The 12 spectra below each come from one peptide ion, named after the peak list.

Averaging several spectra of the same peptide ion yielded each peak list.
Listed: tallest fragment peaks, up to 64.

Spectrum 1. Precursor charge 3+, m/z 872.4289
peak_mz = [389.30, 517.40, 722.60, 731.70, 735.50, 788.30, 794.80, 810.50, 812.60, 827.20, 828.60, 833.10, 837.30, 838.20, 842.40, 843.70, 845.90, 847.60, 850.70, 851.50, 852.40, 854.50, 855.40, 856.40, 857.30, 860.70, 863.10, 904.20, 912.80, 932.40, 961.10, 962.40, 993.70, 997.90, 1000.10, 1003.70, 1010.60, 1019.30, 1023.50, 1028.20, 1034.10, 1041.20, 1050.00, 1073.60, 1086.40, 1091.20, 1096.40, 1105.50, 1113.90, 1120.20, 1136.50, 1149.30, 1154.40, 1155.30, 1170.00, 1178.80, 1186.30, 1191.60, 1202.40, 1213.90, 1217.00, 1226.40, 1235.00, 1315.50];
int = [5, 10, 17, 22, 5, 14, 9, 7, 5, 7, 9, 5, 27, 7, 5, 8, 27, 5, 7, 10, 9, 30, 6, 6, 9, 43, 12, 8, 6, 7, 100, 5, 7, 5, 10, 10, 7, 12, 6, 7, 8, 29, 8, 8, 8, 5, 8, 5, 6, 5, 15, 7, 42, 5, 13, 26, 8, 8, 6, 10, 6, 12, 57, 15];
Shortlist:
  SESEQYSTEIPAFLTSNTLQELK (0.90)
Peak identities: y3 = 389.30, y4 = 517.40, y13-H2O^2+ = 722.60, y13^2+ or y6 = 731.70, b13^2+ = 735.50, y14^2+ = 788.30, y7-NH3 = 828.60, b15^2+ = 842.40, y15-H2O^2+ = 843.70, y8 = 932.40, b18^2+ = 993.70, y18-H2O^2+ = 1019.30, b9-H2O = 1023.50, y18^2+ = 1028.20, b19-H2O^2+ or b9 = 1041.20, b19^2+ = 1050.00, b10-H2O = 1136.50, b10 = 1154.40, b10 M+1 = 1155.30, b21^2+ = 1178.80, b22-H2O^2+ = 1226.40, b22^2+ = 1235.00

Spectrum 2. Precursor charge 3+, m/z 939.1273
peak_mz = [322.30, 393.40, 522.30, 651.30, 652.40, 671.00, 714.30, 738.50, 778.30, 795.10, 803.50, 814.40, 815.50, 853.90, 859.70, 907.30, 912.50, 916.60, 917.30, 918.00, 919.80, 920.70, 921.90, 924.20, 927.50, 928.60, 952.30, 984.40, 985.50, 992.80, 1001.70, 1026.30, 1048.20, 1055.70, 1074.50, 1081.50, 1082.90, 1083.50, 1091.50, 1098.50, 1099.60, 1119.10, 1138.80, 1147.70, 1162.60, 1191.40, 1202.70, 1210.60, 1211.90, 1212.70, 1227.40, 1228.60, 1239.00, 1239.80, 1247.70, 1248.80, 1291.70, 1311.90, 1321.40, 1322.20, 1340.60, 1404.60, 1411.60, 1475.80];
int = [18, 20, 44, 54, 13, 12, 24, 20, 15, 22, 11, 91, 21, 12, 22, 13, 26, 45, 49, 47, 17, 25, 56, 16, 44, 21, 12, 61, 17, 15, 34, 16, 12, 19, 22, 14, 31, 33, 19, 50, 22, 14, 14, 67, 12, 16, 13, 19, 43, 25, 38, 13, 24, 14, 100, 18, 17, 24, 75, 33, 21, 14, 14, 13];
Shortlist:
  LDKYDVDEIAEIAIENGLYEEAFR (0.99)
Peak identities: y2 = 322.30, y4 = 522.30, y5 = 651.30, y5 M+1 = 652.40, y11^2+ = 671.00, b13^2+ = 738.50, b14^2+ = 795.10, y6 = 814.40, y6 M+1 = 815.50, y15-H2O^2+ = 853.90, b15^2+ = 859.70, b16^2+ = 916.60, y16^2+ = 919.80, y7 = 927.50, y7 M+1 = 928.60, y8 = 984.40, y8 M+1 = 985.50, b18^2+ = 1001.70, y9-NH3 = 1081.50, b19^2+ = 1083.50, b9 = 1091.50, y9 = 1098.50, y9 M+1 = 1099.60, b20^2+ = 1147.70, b10 = 1162.60, y10-NH3 = 1210.60, b21^2+ = 1211.90, y10 = 1227.40, y10 M+1 = 1228.60, b22^2+ = 1247.70, b11 = 1291.70, b23^2+ = 1321.40, y11 = 1340.60, b12 = 1404.60, y12 = 1411.60, b13 = 1475.80

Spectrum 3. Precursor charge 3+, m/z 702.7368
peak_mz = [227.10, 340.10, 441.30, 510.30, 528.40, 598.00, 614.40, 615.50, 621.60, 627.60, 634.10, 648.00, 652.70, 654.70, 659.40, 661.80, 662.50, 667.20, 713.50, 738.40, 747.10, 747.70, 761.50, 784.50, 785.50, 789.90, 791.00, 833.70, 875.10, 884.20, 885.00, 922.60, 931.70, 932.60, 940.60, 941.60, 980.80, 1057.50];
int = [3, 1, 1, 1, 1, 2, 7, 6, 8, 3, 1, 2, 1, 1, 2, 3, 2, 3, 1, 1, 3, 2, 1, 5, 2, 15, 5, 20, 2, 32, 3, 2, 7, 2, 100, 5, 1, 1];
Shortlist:
  LILTSGDVIHSWAVPSLGIK (0.99)
Peak identities: b2 = 227.10, y11^2+ = 598.00, y6 = 614.40, y18-H2O^3+ = 621.60, y18^3+ = 627.60, b12^2+ = 661.80, b14^2+ = 747.10, y8 = 784.50, y8 M+1 = 785.50, y15^2+ = 789.90, y16^2+ = 833.70, y17^2+ = 884.20, y18-H2O^2+ = 931.70, y18^2+ = 940.60

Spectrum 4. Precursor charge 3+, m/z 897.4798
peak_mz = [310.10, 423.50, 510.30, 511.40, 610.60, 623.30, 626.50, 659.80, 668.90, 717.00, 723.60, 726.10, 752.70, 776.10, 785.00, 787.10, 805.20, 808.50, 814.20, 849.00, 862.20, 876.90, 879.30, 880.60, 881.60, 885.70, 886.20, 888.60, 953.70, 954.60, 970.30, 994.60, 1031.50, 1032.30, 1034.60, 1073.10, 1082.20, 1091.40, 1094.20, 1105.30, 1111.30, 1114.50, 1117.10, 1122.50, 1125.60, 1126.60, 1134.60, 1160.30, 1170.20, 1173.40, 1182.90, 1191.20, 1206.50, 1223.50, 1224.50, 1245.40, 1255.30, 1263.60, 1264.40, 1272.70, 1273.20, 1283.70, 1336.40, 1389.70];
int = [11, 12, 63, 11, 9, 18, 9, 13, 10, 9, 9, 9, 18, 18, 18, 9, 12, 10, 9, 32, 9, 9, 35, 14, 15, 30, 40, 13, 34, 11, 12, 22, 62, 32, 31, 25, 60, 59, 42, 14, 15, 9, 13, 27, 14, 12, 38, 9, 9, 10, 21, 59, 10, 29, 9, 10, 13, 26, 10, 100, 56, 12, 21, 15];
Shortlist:
  KETVSSPAEQLLALTQNQEISLYK (0.99)
Peak identities: y2 = 310.10, y4 = 510.30, y4 M+1 = 511.40, y5 = 623.30, y11^2+ or b13-H2O^2+ = 668.90, b15-H2O^2+ = 776.10, b15^2+ = 785.00, b16^2+ = 849.00, y7 = 880.60, y15^2+ = 881.60, b18^2+ = 970.30, y8 = 994.60, b19^2+ = 1034.60, b20-H2O^2+ = 1082.20, b20^2+ = 1091.40, y20^2+ = 1117.10, y9 = 1122.50, b21-H2O^2+ = 1125.60, b21^2+ = 1134.60, b22^2+ = 1191.20, y10-NH3 = 1206.50, y10 = 1223.50, y10 M+1 = 1224.50, b23-H2O^2+ = 1263.60, b23^2+ = 1272.70, b12 = 1283.70

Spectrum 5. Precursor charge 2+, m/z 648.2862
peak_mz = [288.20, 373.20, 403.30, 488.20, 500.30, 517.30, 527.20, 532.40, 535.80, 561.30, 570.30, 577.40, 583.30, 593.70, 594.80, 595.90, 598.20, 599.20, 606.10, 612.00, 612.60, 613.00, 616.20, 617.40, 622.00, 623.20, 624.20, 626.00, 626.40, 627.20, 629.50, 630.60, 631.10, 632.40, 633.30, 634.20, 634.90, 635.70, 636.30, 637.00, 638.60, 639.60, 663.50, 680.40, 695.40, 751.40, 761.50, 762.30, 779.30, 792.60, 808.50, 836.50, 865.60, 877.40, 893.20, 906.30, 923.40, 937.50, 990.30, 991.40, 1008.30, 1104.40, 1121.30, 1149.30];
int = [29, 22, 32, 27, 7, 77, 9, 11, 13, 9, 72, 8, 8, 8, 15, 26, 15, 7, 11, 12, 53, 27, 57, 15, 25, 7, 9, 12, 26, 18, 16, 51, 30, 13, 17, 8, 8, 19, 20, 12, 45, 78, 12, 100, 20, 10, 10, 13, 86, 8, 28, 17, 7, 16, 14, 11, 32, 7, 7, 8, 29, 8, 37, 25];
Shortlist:
  Q(pyro)NFDQYNDLR (0.99)
Peak identities: y2 = 288.20, b3 = 373.20, y3 = 403.30, b4 = 488.20, y4-NH3 = 500.30, y4 = 517.30, y8^2+ = 535.80, b5-H2O = 598.20, b5 = 616.20, parent-H2O^2+ = 639.60, y5 = 680.40, b6-NH3 = 762.30, b6 = 779.30, y6 = 808.50, y7 = 923.40, b8-H2O = 990.30, b8-NH3 = 991.40, b8 = 1008.30, b9-NH3 = 1104.40

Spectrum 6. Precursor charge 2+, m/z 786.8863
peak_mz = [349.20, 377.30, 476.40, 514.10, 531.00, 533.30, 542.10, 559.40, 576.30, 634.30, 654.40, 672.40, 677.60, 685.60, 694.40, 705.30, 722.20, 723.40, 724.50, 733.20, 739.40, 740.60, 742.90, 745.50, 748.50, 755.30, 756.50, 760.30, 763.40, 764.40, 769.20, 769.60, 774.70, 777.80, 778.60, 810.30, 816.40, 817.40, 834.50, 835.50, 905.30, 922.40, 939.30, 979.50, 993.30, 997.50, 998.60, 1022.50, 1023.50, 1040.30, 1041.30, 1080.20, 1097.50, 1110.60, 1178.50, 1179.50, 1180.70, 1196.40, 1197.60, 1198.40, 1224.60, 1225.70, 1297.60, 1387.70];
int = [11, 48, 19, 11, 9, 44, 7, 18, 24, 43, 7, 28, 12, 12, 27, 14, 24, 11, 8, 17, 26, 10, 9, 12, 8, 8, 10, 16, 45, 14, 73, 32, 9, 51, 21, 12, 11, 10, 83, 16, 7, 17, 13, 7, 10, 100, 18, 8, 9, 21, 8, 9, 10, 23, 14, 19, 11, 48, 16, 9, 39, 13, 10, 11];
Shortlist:
  NAYNLYAETGVTTR (0.99)
Peak identities: b3 = 349.20, y3 = 377.30, y4 = 476.40, y5 = 533.30, b5-NH3 = 559.40, b5 = 576.30, y6 = 634.30, y12^2+ = 694.40, b6-NH3 = 722.20, b6 = 739.40, b6 M+1 = 740.60, y7 = 763.40, y7 M+1 = 764.40, parent-H2O^2+ = 777.80, b7 = 810.30, y8-H2O = 816.40, y8 = 834.50, y8 M+1 = 835.50, b8-NH3 = 922.40, b8 = 939.30, y9-H2O = 979.50, y9 = 997.50, y9 M+1 = 998.60, b9-H2O = 1022.50, b9-NH3 = 1023.50, b9 = 1040.30, b9 M+1 = 1041.30, b10 = 1097.50, y10 = 1110.60, b11-H2O = 1178.50, b11-NH3 = 1179.50, b11-NH3 M+1 = 1180.70, b11 = 1196.40, b11 M+1 = 1197.60, y11 = 1224.60, y11 M+1 = 1225.70, b12 = 1297.60, y12 = 1387.70

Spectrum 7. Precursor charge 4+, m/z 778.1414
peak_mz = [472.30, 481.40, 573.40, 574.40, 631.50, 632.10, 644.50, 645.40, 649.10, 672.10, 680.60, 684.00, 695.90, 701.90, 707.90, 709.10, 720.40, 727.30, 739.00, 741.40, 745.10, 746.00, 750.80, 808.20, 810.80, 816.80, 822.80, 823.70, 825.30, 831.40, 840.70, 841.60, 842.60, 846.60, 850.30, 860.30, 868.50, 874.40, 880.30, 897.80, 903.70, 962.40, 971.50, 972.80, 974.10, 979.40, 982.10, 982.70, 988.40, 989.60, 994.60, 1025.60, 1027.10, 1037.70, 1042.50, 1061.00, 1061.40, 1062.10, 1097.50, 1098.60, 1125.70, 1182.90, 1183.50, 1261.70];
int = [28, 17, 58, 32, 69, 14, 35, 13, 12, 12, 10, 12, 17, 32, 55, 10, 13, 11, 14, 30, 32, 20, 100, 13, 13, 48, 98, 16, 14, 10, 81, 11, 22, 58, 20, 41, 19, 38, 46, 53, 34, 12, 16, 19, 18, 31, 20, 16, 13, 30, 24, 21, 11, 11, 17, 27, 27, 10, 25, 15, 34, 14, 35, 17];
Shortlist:
  KPEVEHLQGENPPKDTYSAEDTATAILR (0.99)
Peak identities: y4 = 472.30, b8^2+ = 481.40, y5 = 573.40, b11^2+ = 631.50, y6 = 644.50, y6 M+1 = 645.40, b19^3+ = 707.90, b6 = 720.40, b20^3+ = 750.80, b22^3+ = 822.80, b23^3+ = 846.60, b15^2+ = 850.30, y8 = 860.30, y26^3+ = 962.40, y9-H2O = 971.50, b27^3+ = 979.40, y18^2+ or b17^2+ = 982.10, y9 = 989.60, b18^2+ = 1025.60, y10-H2O = 1042.50, b19^2+ = 1061.00, b20^2+ = 1125.70, b21^2+ = 1183.50, b11 = 1261.70

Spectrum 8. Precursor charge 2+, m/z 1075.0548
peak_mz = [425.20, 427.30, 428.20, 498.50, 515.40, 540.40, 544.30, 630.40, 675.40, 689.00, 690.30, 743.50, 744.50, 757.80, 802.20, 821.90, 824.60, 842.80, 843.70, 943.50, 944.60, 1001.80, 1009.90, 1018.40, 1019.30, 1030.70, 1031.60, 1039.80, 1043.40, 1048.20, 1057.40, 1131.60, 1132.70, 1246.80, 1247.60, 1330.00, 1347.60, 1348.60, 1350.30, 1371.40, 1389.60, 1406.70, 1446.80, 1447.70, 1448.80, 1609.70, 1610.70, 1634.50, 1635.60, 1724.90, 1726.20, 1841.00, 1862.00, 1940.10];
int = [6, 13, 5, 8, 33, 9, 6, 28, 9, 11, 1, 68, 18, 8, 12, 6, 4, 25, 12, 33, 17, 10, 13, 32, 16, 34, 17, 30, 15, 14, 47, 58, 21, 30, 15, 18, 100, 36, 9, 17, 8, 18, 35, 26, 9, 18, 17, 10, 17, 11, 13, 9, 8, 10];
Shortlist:
  LPVDDYVTDTSTVLDQVIR (0.99)
Peak identities: b4 = 425.20, y4-NH3 = 498.50, y4 = 515.40, b5 = 540.40, y5 = 630.40, a6 = 675.40, y6 = 743.50, y6 M+1 = 744.50, b7 = 802.20, y7-H2O = 824.60, y7 = 842.80, y7 M+1 = 843.70, y8 = 943.50, y8 M+1 = 944.60, b9 or y18^2+ = 1018.40, y9 = 1030.70, y9 M+1 = 1031.60, y10 = 1131.60, y10 M+1 = 1132.70, y11 = 1246.80, y12 = 1347.60, y12 M+1 = 1348.60, b13 = 1406.70, y13 = 1446.80, y13 M+1 = 1447.70, y14 = 1609.70, y14 M+1 = 1610.70, y15 = 1724.90, b17 = 1862.00

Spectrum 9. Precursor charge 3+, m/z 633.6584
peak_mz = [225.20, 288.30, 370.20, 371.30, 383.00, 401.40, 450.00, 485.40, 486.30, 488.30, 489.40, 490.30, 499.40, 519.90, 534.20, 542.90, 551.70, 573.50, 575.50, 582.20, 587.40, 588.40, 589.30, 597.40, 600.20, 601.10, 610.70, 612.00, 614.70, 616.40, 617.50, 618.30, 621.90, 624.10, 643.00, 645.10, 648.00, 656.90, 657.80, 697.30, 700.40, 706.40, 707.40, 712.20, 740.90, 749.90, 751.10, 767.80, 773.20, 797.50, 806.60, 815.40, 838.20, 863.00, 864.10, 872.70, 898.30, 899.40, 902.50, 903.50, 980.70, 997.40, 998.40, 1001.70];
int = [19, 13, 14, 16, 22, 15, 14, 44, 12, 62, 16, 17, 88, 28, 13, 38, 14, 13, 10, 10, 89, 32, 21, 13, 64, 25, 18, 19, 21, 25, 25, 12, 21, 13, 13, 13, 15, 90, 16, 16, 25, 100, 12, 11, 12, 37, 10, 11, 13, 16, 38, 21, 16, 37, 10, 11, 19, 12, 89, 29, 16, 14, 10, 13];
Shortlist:
  SHKEDDWVSDIVSLLR (0.99)
Peak identities: y2 = 288.30, y3 = 401.40, y4 = 488.30, y4 M+1 = 489.40, b8-H2O^2+ = 490.30, b8^2+ = 499.40, b9^2+ = 542.90, y5 = 587.40, y5 M+1 = 588.40, b10^2+ = 600.20, b11^2+ = 656.90, y6 = 700.40, b12^2+ = 706.40, b6 = 712.20, b13^2+ = 749.90, y7-H2O or b14-H2O^2+ = 797.50, b14^2+ = 806.60, y7 = 815.40, y14^2+ = 838.20, b15^2+ = 863.00, b7 = 898.30, b7 M+1 = 899.40, y8 = 902.50, y8 M+1 = 903.50, b8 = 997.40, b8 M+1 = 998.40, y9 = 1001.70

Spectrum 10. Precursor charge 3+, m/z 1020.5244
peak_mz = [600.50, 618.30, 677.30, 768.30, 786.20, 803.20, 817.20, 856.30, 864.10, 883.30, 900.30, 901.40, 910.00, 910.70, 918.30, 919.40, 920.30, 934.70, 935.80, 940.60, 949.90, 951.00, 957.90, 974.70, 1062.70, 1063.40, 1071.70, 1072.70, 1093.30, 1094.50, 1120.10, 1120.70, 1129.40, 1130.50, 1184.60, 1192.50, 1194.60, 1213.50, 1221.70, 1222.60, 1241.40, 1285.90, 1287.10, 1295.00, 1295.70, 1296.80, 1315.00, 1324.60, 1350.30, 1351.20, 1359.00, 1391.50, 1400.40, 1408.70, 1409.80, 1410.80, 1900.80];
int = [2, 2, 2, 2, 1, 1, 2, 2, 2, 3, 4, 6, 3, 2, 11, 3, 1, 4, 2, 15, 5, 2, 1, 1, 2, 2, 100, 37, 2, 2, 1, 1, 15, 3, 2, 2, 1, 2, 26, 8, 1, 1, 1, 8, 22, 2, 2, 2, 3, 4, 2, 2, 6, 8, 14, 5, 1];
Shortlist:
  LQTQFGQDPPEWVNNLVNSHLVEAVPK (0.90)
Peak identities: b5-H2O = 600.50, y15^2+ = 817.20, b8-H2O = 900.30, y16^2+ = 910.00, b8 = 918.30, b8 M+1 = 919.40, y25^3+ = 940.60, y19-H2O^2+ = 1062.70, y19^2+ = 1071.70, y20^2+ = 1129.40, y11 = 1192.50, y22^2+ = 1221.70, y23^2+ = 1295.00, b25^2+ = 1408.70, y25^2+ = 1409.80

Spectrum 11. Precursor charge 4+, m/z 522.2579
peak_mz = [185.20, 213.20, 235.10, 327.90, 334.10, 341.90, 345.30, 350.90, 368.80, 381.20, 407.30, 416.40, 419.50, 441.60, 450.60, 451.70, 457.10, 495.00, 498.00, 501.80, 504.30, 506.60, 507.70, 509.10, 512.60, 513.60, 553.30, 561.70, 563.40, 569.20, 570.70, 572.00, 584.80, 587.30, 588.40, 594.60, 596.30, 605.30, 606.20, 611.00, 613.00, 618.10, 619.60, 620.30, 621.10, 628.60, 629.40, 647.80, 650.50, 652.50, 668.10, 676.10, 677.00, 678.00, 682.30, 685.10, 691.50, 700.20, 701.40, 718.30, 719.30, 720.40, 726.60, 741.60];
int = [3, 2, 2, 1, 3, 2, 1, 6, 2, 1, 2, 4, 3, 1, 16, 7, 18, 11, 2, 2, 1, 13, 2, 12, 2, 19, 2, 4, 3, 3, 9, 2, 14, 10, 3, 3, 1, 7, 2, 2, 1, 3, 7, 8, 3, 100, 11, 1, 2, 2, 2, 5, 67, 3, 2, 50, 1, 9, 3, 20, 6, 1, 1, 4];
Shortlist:
  M(ox)SVPSSLLDQLYHAM(ox)PHK (0.99)
Peak identities: b3 = 334.10, y7^2+ = 450.60, y11^3+ = 457.10, y12^3+ = 495.00, y9^2+ = 570.70, b6-H2O = 587.30, b6-H2O M+1 = 588.40, b6 = 605.30, b6 M+1 = 606.20, y10^2+ = 628.60, y11^2+ = 685.10, b7-H2O = 700.20, b7 = 718.30, y12^2+ = 741.60

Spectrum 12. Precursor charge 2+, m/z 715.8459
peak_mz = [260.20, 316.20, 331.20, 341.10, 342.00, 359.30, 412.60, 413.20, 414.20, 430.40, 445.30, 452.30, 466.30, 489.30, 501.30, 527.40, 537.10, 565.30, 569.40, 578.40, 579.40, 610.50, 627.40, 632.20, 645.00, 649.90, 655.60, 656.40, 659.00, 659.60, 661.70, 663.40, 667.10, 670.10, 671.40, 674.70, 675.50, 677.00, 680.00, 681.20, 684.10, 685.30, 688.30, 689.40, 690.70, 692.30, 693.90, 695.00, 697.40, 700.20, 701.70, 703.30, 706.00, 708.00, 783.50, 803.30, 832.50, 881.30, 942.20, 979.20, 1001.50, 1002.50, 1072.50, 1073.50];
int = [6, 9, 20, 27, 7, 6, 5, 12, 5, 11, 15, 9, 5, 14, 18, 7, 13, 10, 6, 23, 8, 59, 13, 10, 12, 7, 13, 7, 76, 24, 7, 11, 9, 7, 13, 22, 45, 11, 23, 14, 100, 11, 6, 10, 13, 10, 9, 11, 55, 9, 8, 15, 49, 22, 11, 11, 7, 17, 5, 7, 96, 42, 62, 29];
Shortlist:
  NPM(ox)APTTHLNYR (0.99)
Peak identities: a3 = 331.20, b3-H2O = 341.10, b3 = 359.30, b4-NH3 = 413.20, b4 = 430.40, y3 = 452.30, y8^2+ = 501.30, b5 = 527.40, y9^2+ = 537.10, y4 = 565.30, y10^2+ = 610.50, y11-H2O^2+ = 649.90, y11^2+ = 659.00, y6 = 803.30, y8 = 1001.50, y8 M+1 = 1002.50, y9 = 1072.50, y9 M+1 = 1073.50

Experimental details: The sample was prepared from Schizosaccharomyces pombe. Fragmentation technique: CID. Fragment masses are of low resolution, good to about 0.5 m/z.